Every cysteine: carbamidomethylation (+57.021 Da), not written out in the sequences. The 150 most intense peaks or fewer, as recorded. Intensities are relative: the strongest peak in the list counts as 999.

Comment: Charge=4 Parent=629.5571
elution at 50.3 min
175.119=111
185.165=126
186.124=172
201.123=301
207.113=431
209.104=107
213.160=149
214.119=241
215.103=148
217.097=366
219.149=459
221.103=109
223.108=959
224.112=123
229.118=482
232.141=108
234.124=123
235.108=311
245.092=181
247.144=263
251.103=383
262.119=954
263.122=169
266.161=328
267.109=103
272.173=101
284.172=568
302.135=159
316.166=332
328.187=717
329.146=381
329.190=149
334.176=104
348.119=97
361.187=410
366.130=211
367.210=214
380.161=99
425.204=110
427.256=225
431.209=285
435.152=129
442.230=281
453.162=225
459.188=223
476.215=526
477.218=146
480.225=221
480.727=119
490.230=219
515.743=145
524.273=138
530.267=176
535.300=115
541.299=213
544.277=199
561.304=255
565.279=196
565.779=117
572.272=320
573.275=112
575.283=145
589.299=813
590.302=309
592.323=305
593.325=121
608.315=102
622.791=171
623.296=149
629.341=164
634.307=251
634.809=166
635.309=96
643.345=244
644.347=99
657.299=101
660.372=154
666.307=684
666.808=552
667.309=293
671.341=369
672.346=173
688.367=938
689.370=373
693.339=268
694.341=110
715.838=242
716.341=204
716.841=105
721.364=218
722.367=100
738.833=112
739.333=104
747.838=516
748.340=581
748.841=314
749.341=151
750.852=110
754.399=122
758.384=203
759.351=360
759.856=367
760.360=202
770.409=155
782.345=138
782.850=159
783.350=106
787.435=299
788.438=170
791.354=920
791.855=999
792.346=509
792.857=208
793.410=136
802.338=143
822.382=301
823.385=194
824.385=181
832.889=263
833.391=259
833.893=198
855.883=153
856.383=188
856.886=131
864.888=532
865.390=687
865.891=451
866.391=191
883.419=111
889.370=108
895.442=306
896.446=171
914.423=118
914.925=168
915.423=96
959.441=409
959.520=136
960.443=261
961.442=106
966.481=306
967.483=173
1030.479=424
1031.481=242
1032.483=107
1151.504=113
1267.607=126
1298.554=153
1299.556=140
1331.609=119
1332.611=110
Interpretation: FNVDLVVFSYSDVAHEYVM[Oxidation]HK, 0.99
Modified residues: oxidation on M19 | Formula: C116H167N27O34S | Theoretical neutral mass: 2514.1889 Da | Intensity explained: 87% | Backbone bonds with an ion: 17 of 20 | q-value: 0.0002 | Taxon: Coprothermobacter proteolyticus | Observed mass: 2514.199 Da
Fragment ions:
185.165,int(LV-CO)
186.124,int(NV-CO)
201.123,int(DL-CO)
207.113,int(FS-CO)
209.104,int(AH)
213.160,int(LV)
214.119,int(NV)
215.103,int(VD)
217.097,int(FS-H2O)
219.149,int(VF-CO)
223.108,int(SY-CO)
224.112,int(SY-CO) M+1
229.118,int(DL)
234.124,a2+
235.108,int(FS)
245.092,b2-NH3+
247.144,int(VF)
251.103,int(SY)
262.119,b2+
263.122,b2+ M+1
266.161,y2-H2O+
267.109,int(HE)
284.172,y2+
302.135,int(SDV)
316.166,int(VFS-H2O)
328.187,int(VDL)
329.146,int(NVD)
329.190,int(VDL) M+1
334.176,int(VFS)
348.119,int(YSD-H2O)
361.187,b3+
366.130,int(YSD)
367.210,y3-CH4SO+
427.256,int(VDLV)
431.209,y3+
442.230,int(NVDL)
453.162,int(SYSD)
459.188,b4-NH3+
476.215,b4+
477.218,b4+ M+1
480.225,y7++
480.727,y7++ M+1
515.743,y8++
561.304,a5+
565.279,y9++
565.779,y9++ M+1
572.272,b5-NH3+
573.275,b5-NH3+ M+1
589.299,b5+
590.302,b5+ M+1
622.791,y10++
623.296,y10++ M+1
629.341,y5-CH4SO+
634.307,y11-CH4SO++
634.809,y11-CH4SO++ M+1
635.309,y11-CH4SO++ M+2
657.299,y11-H2O++
660.372,a6+
666.307,y11++
666.808,y11++ M+1
667.309,y11++ M+2
671.341,b6-NH3+
672.346,b6-NH3+ M+1
688.367,b6+
689.370,b6+ M+1
693.339,y5+
694.341,y5+ M+1
715.838,y12-CH4SO++
716.341,y12-CH4SO++ M+1
716.841,y12-CH4SO++ M+2
738.833,y12-H2O++
739.333,y12-H2O++ M+1
747.838,y12++
748.340,y12++ M+1
748.841,y12++ M+2
749.341,y12++ M+3
758.384,y6-CH4SO+
759.351,y13-CH4SO++
759.856,y13-CH4SO++ M+1
760.360,y13-CH4SO++ M+2
770.409,b7-NH3+
782.345,y13-H2O++
782.850,y13-H2O++ M+1
783.350,y13-H2O++ M+2
787.435,b7+
788.438,b7+ M+1
791.354,y13++
791.855,y13++ M+1
822.382,y6+
823.385,y6+ M+1
824.385,y6+ M+2
832.889,y14-CH4SO++
833.391,y14-CH4SO++ M+1
833.893,y14-CH4SO++ M+2
855.883,y14-H2O++
856.383,y14-NH3++
856.886,y14-NH3++ M+1
864.888,y14++
865.390,y14++ M+1
865.891,y14++ M+2
866.391,y14++ M+3
895.442,y7-CH4SO+
896.446,y7-CH4SO+ M+1
914.423,y15++
914.925,y15++ M+1
915.423,y15++ M+2
959.441,y7+
960.443,y7+ M+1
961.442,y7+ M+2
966.481,y8-CH4SO+
967.483,y8-CH4SO+ M+1
1030.479,y8+
1031.481,y8+ M+1
1032.483,y8+ M+2
1267.607,y11-CH4SO+
1331.609,y11+
1332.611,y11+ M+1

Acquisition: Recorded for this sample: organism: SEM1b microbial consortium (Ruminiclostridium thermocellum, Coprothermobacter proteolyticus, Methanothermobacter thermautotrophicus and others); material: cells from culture; medium: spruce cellulose medium; time: 23 h. The digestion used trypsin. Acquired on Q Exactive with HCD.